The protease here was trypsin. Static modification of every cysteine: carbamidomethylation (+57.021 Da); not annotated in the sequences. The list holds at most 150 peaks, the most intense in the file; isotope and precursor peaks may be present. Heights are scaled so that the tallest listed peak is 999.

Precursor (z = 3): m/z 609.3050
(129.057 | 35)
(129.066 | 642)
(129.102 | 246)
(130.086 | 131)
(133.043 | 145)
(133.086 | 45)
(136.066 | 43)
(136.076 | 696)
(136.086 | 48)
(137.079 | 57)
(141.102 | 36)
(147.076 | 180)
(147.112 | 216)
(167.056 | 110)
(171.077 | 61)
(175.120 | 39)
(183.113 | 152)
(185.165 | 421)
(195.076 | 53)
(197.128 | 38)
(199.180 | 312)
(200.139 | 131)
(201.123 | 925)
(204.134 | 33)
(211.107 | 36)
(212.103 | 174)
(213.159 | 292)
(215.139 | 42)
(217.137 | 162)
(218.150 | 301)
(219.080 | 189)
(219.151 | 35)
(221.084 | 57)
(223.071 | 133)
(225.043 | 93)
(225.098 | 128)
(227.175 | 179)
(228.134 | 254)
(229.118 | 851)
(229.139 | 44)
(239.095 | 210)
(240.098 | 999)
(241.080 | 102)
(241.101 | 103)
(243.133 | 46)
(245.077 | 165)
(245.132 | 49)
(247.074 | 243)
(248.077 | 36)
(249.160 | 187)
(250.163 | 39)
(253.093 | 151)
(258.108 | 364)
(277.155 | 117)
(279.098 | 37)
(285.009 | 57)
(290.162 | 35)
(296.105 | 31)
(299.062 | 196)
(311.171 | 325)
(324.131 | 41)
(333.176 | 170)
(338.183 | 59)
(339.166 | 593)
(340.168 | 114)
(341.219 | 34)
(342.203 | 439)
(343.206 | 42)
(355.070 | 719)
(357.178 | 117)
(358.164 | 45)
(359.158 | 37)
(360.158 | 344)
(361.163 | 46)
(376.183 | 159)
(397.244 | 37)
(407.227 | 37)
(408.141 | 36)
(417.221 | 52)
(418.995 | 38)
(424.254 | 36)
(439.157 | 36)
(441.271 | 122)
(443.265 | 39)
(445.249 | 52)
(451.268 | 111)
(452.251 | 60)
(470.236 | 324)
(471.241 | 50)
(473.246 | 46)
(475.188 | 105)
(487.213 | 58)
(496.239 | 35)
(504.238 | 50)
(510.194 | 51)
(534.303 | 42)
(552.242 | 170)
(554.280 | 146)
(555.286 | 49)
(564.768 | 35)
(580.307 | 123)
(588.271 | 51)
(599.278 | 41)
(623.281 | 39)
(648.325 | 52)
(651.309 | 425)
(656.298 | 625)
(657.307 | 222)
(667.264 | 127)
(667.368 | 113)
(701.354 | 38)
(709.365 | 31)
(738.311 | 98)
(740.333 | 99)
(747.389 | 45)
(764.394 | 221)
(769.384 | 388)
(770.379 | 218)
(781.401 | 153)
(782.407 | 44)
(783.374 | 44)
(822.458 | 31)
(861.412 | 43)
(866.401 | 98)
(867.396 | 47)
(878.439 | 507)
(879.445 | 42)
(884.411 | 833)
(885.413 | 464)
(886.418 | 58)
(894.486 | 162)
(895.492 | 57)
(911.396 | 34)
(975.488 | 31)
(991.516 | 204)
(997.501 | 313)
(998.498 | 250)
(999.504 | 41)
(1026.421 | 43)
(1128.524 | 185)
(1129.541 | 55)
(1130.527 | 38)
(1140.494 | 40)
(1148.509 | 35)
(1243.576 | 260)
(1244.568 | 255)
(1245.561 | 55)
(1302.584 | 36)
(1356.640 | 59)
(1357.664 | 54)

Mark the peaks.
129.102 = y1-H2O+; 130.086 = y1-NH3+; 147.112 = y1+; 200.139 = y2-H2O+; 201.123 = y2-NH3+; 218.150 = y2+; 219.151 = y2+ isotope; 240.098 = b2-H2O+; 241.080 = b2-NH3+; 241.101 = b2-H2O+ isotope; 258.108 = b2+; 324.131 = int. GEH; 333.176 = y3+; 339.166 = b3-H2O+; 340.168 = b3-H2O+ isotope; 341.219 = int. QVI; 342.203 = int. ILD; 343.206 = int. ILD isotope; 357.178 = b3+; 360.158 = int. LDM; 361.163 = int. LDM isotope; 439.157 = int. GEHD; 441.271 = int. VILD; 452.251 = b4-H2O+; 470.236 = y4+; 471.241 = y4+ isotope; 473.246 = int. ILDM; 475.188 = int. DMID; 564.768 = y10++; 599.278 = y5+; 656.298 = y6+; 657.307 = y6+ isotope; 769.384 = y7+; 866.401 = y8-H2O+; 884.411 = y8+; 885.413 = y8+ isotope; 886.418 = y8+ 2nd isotope; 997.501 = y9+; 998.498 = y9+ isotope; 999.504 = y9+ 2nd isotope; 1128.524 = y10+; 1243.576 = y11+; 1244.568 = y11+ isotope; 1245.561 = y11+ 2nd isotope; 1356.640 = y12+

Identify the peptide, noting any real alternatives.
EQVILDMIDLGEHDAK (firm)

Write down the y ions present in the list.
y1, y2, y3, y4, y5, y6, y7, y8, y9, y10, y11 and y12.

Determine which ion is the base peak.
m/z 240.098 = b2-H2O+; the first 2 residues (EQ), charge 1+ after loss of water.

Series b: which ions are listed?
b2 and b3.